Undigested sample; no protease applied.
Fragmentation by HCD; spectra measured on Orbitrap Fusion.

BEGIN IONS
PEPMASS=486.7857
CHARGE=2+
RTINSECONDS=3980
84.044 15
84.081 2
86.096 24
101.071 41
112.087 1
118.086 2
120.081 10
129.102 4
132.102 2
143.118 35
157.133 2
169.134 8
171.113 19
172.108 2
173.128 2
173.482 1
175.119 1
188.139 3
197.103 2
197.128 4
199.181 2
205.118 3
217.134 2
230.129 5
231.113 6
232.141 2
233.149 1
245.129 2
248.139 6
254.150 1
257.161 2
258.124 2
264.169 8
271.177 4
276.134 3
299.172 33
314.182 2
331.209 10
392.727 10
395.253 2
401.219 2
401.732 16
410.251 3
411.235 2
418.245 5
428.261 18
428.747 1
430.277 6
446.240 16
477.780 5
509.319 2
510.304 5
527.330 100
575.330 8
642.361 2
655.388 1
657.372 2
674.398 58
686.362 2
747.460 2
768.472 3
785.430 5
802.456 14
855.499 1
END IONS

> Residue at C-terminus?
It is valine (V).

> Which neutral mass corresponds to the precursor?
Applying (m/z − 1.00728) × 2 yields 971.557 Da.

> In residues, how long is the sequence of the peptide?
Its length is 9 residues.

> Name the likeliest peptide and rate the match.
GLQFPVGRV
Certainty: confident, 99%

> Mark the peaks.
- y5, 527.330
- y6, 674.398
- immonium Q, 101.071
- a2, 143.118
- b3, 299.172
- immonium L/I, 86.096
- b2, 171.113
- y7^2, 401.732
- b4, 446.240
- immonium Q-17, 84.044
- y7, 802.456
- y3, 331.209
- immonium F, 120.081
- int(PV-28), 169.134
- y5^2, 264.169
- y4, 430.277
- int(QF-28), 248.139
- y5-17, 510.304
- y7-17, 785.430
- p-18^2, 477.780
- a4, 418.245
- int(PV), 197.128
- a3, 271.177
- int(QF), 276.134
- int(PVGR), 410.251
- y1, 118.086
- y2-17, 257.161
- int(FPVG), 401.219
- y6-17, 657.372
- int(FP), 245.129
- y3-17, 314.182
- int(FP-28), 217.134
- b6, 642.361
- immonium R-17, 112.087
- int(PVG), 254.150